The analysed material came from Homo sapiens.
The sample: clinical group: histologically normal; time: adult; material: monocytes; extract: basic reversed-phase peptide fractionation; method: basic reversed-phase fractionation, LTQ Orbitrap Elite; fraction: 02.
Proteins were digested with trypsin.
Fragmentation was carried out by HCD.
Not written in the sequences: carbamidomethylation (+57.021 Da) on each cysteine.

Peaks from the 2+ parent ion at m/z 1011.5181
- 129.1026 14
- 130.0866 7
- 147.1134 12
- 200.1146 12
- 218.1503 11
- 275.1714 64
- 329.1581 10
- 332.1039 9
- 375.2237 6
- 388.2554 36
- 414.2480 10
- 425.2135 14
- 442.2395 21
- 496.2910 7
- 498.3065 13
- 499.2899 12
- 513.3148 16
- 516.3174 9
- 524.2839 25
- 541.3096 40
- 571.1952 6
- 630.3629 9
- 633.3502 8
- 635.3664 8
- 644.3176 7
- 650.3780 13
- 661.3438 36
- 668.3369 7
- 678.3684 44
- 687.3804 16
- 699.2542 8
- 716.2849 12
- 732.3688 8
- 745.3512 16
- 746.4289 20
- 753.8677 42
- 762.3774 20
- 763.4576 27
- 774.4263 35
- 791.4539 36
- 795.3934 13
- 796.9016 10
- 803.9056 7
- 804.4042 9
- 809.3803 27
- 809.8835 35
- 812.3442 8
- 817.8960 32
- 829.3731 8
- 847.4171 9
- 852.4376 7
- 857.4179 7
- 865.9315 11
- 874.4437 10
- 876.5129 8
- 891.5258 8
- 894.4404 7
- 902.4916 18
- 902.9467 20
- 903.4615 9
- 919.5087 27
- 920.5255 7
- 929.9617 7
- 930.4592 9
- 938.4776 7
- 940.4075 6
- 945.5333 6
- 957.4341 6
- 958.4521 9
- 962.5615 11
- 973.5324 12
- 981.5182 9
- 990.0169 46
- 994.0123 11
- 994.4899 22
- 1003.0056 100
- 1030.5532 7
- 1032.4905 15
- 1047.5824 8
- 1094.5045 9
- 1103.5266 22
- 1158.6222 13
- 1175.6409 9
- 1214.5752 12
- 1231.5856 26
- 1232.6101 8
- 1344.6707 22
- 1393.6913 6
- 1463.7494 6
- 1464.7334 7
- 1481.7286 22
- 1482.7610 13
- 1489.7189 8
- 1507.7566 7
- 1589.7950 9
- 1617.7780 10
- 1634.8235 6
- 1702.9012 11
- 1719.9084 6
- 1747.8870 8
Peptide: [+43.0058]-REIVHLQAGQCGNQIGAK, toss-up; [+43.0058]-REIVHIQAGQCGNQIGAK, toss-up
The sequence fits with Ile and with Leu.
Peak annotations, assuming the first:
129.1026  y1-18
130.0866  y1-17
147.1134  y1
200.1146  b1
218.1503  y2
275.1714  y3
329.1581  b2
332.1039  int(CGN)
388.2554  y4
414.2480  a3
425.2135  b3-17
442.2395  b3
499.2899  y5-17
513.3148  a4
516.3174  y5
524.2839  b9^2
541.3096  b4
630.3629  y6
650.3780  a5
661.3438  b5-17
668.3369  b11^2
678.3684  b5
687.3804  y7
745.3512  b13-17^2
753.8677  b13^2
763.4576  a6
774.4263  b6-17
791.4539  b6
809.3803  b14-17^2
809.8835  b14-17^2 13C
817.8960  b14^2
847.4171  y8
865.9315  b15-17^2
874.4437  b15^2
894.4404  b16-17^2
902.4916  b7-17
902.9467  b16^2
903.4615  y17-17^2
919.5087  b7
929.9617  b17-17^2
930.4592  b17-17^2 13C
938.4776  b17^2
958.4521  y9-17
973.5324  b8-17
1003.0056  precursor-17^2
1030.5532  b9-17
1032.4905  y10
1047.5824  b9
1103.5266  y11
1175.6409  b10
1214.5752  y12-17
1231.5856  y12
1344.6707  y13
1481.7286  y14
1617.7780  b14-17
1747.8870  b15